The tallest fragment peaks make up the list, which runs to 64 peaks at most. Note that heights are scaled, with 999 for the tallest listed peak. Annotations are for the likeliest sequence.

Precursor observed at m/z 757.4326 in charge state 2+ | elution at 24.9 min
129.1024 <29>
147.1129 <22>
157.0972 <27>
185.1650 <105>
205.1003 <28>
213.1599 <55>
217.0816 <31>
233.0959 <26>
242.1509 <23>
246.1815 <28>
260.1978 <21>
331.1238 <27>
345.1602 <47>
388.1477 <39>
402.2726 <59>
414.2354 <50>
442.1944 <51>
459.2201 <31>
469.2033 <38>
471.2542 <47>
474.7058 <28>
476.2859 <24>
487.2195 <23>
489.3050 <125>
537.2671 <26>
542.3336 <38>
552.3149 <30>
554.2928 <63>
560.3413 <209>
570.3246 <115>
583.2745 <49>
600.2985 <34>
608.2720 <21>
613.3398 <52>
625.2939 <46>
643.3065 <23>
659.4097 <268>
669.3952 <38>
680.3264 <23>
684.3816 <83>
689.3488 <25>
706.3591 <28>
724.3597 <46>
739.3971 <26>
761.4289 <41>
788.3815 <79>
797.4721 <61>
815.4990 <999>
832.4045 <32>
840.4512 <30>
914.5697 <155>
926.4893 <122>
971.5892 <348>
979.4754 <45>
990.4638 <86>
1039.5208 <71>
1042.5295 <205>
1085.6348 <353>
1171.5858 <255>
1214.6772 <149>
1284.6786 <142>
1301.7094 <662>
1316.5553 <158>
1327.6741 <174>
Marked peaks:
y1	147.1129
y2	246.1815
y4	402.2726
y5	489.3050
y6	560.3413
y7	659.4097
y9	815.4990
y10	914.5697
y11	971.5892
y12	1085.6348
y13	1214.6772
y14	1301.7094
b2	213.1599
b6	600.2985
y1-H2O	129.1024
y6-H2O	542.3336
y14-NH3	1284.6786
b6-NH3	583.2745
a2	185.1650
int(GV)	157.0972
int(SE)	217.0816
int(SEN)	331.1238
int(SENG)	388.1477
Shortlist:
* LVSENGVGVVASGVVK, secure
PTMs: none | Elemental formula: C66H116N18O22 | Explained intensity: 62% | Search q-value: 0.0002 | Measured neutral mass: 1512.851 Da

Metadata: In terms of species, the sample is from Polytomella sp. SAG 198.80. The sample: strain: SAG 198.80; material: cells; medium: HBP medium with butyrate (1 gC/L); time: exponential growth phase. Digest: trypsin. Run on Q Exactive HF.